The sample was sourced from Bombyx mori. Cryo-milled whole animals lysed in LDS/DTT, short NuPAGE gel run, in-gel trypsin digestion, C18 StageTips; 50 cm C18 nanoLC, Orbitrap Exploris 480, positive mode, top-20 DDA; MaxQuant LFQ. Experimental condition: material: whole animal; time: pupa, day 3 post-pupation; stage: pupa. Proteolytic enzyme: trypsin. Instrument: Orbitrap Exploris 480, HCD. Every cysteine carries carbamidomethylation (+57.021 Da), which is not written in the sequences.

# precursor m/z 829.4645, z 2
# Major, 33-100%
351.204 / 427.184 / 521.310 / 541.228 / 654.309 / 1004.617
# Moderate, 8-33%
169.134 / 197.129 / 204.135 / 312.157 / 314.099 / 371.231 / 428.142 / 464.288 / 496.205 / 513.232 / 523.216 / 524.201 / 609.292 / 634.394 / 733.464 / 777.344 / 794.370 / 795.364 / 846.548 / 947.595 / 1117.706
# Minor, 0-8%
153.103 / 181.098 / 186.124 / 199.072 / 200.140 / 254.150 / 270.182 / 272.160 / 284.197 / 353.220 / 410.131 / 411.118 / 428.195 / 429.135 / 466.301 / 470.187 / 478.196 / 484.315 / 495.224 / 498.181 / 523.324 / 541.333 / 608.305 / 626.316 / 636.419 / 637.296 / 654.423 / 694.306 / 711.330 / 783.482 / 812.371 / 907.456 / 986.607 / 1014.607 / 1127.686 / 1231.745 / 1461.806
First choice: (+26)-IGDDNIGTIVIGLFGK, 85%
Modified residues: an acetaldehyde adduct on the N-terminus
Calculated monoisotopic mass: 1656.9087 Da
Backbone bonds with an ion: 13 of 15
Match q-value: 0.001
Measured neutral mass: 1656.914 Da
Stretches of unproven order: I1-G2, G15-K16
Ion assignments: y2 (204.135) | y3 (351.204) | y4 (464.288) | y5 (521.310) | y6 (634.394) | y7 (733.464) | y8 (846.548) | y9 (947.595) | y10 (1004.617) | y11 (1117.706) | y12 (1231.745) | y14 (1461.806) | b2 (197.129) | b3 (312.157) | b4 (427.184) | b5 (541.228) | b6 (654.309) | b7 (711.330) | y2-18 (186.124) | y10-18 (986.607) | b5-18 (523.216) | b5-17 (524.201) | b7-17 (694.306) | b8-18 (794.370) | b9-18 (907.456) | a2 (169.134) | a5 (513.232) | a6 (626.316) | int. IGT-18 (254.150) | int. VIG (270.182) | int. IGT (272.160) | int. IGL (284.197) | int. GTIV (371.231)